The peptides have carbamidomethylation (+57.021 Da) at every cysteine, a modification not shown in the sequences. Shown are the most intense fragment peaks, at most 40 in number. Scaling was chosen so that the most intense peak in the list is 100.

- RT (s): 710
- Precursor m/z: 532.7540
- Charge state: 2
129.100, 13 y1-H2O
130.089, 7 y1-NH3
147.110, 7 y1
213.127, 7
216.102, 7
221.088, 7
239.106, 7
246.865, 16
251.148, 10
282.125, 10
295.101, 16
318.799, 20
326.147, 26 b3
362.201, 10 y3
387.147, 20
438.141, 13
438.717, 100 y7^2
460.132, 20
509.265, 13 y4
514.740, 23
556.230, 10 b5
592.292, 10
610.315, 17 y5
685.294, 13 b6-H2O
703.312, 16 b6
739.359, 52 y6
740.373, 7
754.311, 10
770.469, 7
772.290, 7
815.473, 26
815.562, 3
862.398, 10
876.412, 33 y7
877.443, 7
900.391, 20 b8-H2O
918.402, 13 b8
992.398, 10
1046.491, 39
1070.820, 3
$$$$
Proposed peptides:
1) STHETFSQK, firm, 99%
Mods: none; Formula: C45H69N13O17; Calculated mass: 1063.4934 Da; Intensity explained: 53%; Bond coverage: 6 of 8; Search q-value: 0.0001; Taxon: Actinidia chinensis; Neutral mass: 1063.493 Da; Residues the ladder does not order: S1-T2, S7-Q8

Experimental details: Species: Actinidia chinensis. The sample: material: extracellular vesicles from pollen; treatment: germinated pollen; medium: germination medium (10% sucrose, boric acid, calcium nitrate). The proteins were cleaved with trypsin. Note that the instrument was TripleTOF 6600.